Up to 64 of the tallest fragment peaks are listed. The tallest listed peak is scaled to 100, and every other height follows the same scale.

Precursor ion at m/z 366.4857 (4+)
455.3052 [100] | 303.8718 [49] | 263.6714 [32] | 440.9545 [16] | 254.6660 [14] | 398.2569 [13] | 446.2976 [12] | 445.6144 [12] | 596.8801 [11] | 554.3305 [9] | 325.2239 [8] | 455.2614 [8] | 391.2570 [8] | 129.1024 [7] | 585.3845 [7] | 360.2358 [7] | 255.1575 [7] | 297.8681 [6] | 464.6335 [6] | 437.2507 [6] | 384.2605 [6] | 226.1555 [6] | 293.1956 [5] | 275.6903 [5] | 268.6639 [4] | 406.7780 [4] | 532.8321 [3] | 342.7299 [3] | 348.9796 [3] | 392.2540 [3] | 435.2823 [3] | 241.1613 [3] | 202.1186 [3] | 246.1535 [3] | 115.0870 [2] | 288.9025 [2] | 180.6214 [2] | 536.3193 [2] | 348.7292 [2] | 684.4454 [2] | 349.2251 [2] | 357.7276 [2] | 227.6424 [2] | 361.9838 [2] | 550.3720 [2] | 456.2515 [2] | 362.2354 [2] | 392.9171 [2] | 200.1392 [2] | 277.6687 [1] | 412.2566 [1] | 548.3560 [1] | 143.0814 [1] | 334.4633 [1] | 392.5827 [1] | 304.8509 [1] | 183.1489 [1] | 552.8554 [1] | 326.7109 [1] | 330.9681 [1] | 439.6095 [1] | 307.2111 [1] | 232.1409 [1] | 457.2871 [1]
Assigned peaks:
360.2358 → y_3 +GRK
180.6214 → y_3++
585.3845 → y_5 +PK
293.1956 → y_5++
684.4454 → y_6 +V
342.7299 → y_6++
406.7780 → y_7++ +K
455.3052 → y_8++ +P
303.8718 → y_8+++
548.3560 → y_10++ +SV
596.8801 → y_11++ +P
398.2569 → y_11+++
440.9545 → y_12+++ +K
330.9681 → y_12++++
464.6335 → y_13+++ +A
348.7292 → y_13++++
143.0814 → b_2 +AA
455.2614 → b_5 +KPS
554.3305 → b_6 +V
277.6687 → b_6++
439.6095 → b_13+++
129.1024 → y_1-H2O
437.2507 → b_5-H2O
536.3193 → b_6-H2O
268.6639 → b_6-H2O++
115.0870 → a_2
361.9838 → prec-H2O++++
200.1392 → internal AK
226.1555 → internal KP
325.2239 → internal VPK
412.2566 → internal KPSV
550.3720 → internal PKVPK
348.9796 → y_13++++ isotope
362.2354 → prec-H2O++++ isotope
Potential peptides:
#1 AAKPSVPKVPKGRK - almost certain
Elemental formula: C66H119N21O16
Theoretical neutral mass: 1461.9144 Da
Error: -0.5 ppm
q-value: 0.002
Precursor neutral mass: 1461.914 Da

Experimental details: Sample species: Homo sapiens. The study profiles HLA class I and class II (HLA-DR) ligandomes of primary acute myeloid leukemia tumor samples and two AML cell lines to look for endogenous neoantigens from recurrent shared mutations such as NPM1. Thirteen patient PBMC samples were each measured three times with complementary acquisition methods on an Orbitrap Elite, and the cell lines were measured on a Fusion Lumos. Sample details: material: peripheral blood mononuclear cells; clinical group: acute myeloid leukemia; extract: HLA-bound peptides (immunoprecipitation). No enzymatic digestion preceded the measurement of these peptides. Fragmentation used: CID.